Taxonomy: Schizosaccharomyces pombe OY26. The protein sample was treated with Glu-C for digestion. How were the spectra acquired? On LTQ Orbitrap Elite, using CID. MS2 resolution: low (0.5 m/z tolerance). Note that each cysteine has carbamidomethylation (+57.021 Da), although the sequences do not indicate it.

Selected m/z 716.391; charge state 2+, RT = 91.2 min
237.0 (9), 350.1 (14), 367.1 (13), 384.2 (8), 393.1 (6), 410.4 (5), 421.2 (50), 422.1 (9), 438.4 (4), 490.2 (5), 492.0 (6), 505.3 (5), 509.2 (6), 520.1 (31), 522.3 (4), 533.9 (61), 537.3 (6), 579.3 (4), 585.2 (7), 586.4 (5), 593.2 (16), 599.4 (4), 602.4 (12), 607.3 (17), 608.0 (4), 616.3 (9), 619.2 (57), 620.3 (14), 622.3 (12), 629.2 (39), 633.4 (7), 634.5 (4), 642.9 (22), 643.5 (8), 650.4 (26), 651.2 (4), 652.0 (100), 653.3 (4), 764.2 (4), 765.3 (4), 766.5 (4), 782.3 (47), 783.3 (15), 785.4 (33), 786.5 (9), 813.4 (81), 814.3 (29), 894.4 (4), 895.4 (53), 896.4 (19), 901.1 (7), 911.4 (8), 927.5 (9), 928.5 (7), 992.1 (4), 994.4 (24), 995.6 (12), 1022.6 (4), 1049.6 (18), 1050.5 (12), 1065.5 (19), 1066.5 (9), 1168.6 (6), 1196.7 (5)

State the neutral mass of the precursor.
With 1.00728 as the proton mass, (m/z − 1.00728) × 2 = 1430.767 Da.

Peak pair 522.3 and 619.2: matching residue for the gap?
gap=96.9; residue=proline (P); residue mass=97.1

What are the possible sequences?
[-17.0265]-QVRAVLYPRFAE
Confidence: 99%

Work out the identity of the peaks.
| m/z | ion |
|---|---|
| 350.1 | b3-NH3 |
| 367.1 | b3 |
| 421.2 | b4-NH3 |
| 422.1 | b4-NH3 iso1 |
| 509.2 | a5 |
| 520.1 | b5-NH3 |
| 522.3 | y4 |
| 537.3 | b5 |
| 602.4 | y10-H2O^2 |
| 607.3 | b10^2 |
| 619.2 | y5 |
| 620.3 | y5 iso1 |
| 622.3 | a6 |
| 633.4 | b6-NH3 |
| 634.5 | b6-NH3 iso1 |
| 642.9 | b11^2 |
| 650.4 | b6 |
| 651.2 | b6 iso1 |
| 652.0 | y11-H2O^2 |
| 764.2 | y6-H2O |
| 765.3 | y6-NH3 |
| 782.3 | y6 |
| 783.3 | y6 iso1 |
| 813.4 | b7 |
| 814.3 | b7 iso1 |
| 895.4 | y7 |
| 896.4 | y7 iso1 |
| 994.4 | y8 |
| 995.6 | y8 iso1 |
| 1049.6 | b9-NH3 |
| 1050.5 | b9-NH3 iso1 |
| 1065.5 | y9 |
| 1196.7 | b10-NH3 |

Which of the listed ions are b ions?
b3, b5, b6, b7, b10 and b11.

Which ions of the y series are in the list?
y4, y5, y6, y7, y8 and y9.

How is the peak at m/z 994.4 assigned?
The peak at m/z 994.4 is the ion y8, which here means the last 8 residues (VLYPRFAE), charge 1+.

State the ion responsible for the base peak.
The annotation at m/z 652.0 is y11-H2O^2, which stands for the last 11 residues (VRAVLYPRFAE), charge 2+ after loss of water.